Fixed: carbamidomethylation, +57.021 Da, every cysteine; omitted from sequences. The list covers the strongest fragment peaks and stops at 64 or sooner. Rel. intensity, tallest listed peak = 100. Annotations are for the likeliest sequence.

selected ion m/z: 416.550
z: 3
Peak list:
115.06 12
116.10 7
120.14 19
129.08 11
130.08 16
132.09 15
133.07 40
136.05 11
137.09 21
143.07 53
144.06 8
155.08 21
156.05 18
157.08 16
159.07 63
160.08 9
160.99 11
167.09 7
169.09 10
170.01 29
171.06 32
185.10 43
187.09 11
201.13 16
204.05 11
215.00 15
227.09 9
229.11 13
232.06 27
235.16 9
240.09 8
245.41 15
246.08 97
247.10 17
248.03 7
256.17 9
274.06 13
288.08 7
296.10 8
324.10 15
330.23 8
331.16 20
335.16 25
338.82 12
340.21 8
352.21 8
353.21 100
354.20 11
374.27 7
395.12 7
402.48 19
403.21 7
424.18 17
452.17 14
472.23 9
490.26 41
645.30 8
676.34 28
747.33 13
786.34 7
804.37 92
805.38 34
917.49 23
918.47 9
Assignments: 143.07 (a2) | 159.07 (imm(W)) | 167.09 (y1-18) | 171.06 (b2) | 185.10 (y1) | 256.17 (y2) | 331.16 (b3) | 335.16 (y3-18) | 338.82 (y5(2+)) | 353.21 (y3) | 354.20 (y3+i) | 374.27 (y6(2+)) | 472.23 (y4-18) | 490.26 (y4) | 676.34 (y5) | 747.33 (y6) | 804.37 (y7) | 805.38 (y7+i) | 917.49 (y8) | 918.47 (y8+i)
Candidates:
* VACIGAWHPAR(+10.01)	99%
Mods: a heavy SILAC label on R11
Explained intensity: 48%
Order taken from the database: V1-A2

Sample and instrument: Taxon: Homo sapiens. Acquisition instrument: Orbitrap Fusion. Fragments were measured at unit resolution, so match them within 0.5 m/z.